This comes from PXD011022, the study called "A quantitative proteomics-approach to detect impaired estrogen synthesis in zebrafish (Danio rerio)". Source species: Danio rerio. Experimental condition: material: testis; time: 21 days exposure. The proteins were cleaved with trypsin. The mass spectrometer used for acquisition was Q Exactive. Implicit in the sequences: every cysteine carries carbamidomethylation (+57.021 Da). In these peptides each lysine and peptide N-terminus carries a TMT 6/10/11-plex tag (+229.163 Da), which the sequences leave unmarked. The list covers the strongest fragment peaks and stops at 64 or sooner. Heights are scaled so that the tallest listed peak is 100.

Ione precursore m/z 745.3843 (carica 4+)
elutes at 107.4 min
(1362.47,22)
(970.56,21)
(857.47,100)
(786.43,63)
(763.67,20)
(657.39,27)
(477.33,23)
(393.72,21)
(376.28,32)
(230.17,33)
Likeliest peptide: LWQEAIESCDEVLELNQTNTK
Posterior probability: 0.90
PTMs: only the fixed ones; Calculated mass: 2977.5108 Da; Error: -0.9 ppm; Matched intensity: 83%; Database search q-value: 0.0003; Protein's organism: Danio rerio; Neutral mass: 2977.508 Da; Residues the ladder does not order: L1-Q3, E7-N19
What each peak is:
857.47: b5
786.43: b4
230.17: tag ion
376.28: y1
657.39: b3
477.33: y2
970.56: b6